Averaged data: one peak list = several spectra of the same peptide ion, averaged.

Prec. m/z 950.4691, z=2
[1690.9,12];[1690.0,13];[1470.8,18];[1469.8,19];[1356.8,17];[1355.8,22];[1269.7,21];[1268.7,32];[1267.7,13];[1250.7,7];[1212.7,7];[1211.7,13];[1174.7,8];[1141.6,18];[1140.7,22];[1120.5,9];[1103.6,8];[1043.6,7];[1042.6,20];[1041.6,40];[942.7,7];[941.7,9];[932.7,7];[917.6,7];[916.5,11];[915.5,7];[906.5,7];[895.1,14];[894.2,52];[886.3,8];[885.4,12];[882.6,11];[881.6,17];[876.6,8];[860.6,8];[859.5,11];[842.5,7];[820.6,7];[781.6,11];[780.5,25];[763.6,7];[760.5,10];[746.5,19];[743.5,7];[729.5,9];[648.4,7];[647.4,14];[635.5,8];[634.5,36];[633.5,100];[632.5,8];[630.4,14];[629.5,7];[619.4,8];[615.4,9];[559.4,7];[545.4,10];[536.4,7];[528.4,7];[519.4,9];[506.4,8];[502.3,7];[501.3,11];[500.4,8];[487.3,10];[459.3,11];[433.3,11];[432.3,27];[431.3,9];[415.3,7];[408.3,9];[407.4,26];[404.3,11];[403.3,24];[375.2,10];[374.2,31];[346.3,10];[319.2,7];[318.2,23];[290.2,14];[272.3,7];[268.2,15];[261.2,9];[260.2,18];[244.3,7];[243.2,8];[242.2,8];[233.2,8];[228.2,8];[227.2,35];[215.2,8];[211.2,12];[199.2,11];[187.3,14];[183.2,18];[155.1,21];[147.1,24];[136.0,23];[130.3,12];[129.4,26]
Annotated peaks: y(1) +K = 147.1 | y(2) +L = 260.2 | y(3) +F = 407.4 | y(4) +E = 536.4 | y(5) +P = 633.5 | y(6) +F = 780.5 | y(7) +T = 881.6 | y(8) +C[Carbamidomethyl] = 1041.6 | y(9) +V = 1140.7 | y(10) +A = 1211.7 | y(11) +G = 1268.7 | y(12) +S = 1355.8 | y(13) +N = 1469.8 | y(15) +GY = 1690.0 | y(16) 2+ +P = 894.2 | b(2) +LP = 211.2 | b(3) +G = 268.2 | b(4) +Y = 431.3 | b(5) +N = 545.4 | b(6) +S = 632.5 | b(8) +GA = 760.5 | b(9) +V = 859.5 | b(11) +C[Carbamidomethyl]T = 1120.5 | b(12) +F = 1267.7 | y(2)-H2O = 242.2 | y(4)-NH3 = 519.4 | y(6)-NH3 = 763.6 | b(5)-NH3 = 528.4 | b(8)-NH3 = 743.5 | b(9)-NH3 = 842.5 | b(11)-NH3 = 1103.6 | a(2) = 183.2 | a(4) = 403.3 | y(5)-H2O or b(6)-NH3 = 615.4 | precursor-H2O 2+ = 941.7 | Y immonium = 136.0 | y(3) isotope = 408.3 | y(5) isotope = 634.5 | y(6) isotope = 781.6 | y(7) isotope = 882.6 | y(8) isotope = 1042.6 | y(9) isotope = 1141.6 | y(10) isotope = 1212.7 | y(11) isotope = 1269.7 | y(12) isotope = 1356.8 | y(13) isotope = 1470.8 | y(15) isotope = 1690.9
Rank 1: LPGYNSGAVC[Carbamidomethyl]TFPEFLK (99%)
Modified residues: carbamidomethylation on C10
Calculated monoisotopic mass: 1898.9237 Da
Share of listed intensity explained: 58%
Bonds covered: 16 of 16
Protein: Indole-3-acetaldehyde oxidase (AO1, O23887)
Order not shown by the fragments: none

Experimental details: Sample organism: Zea mays. These are HCD spectra. Fragment masses are of low resolution, good to about 0.5 m/z.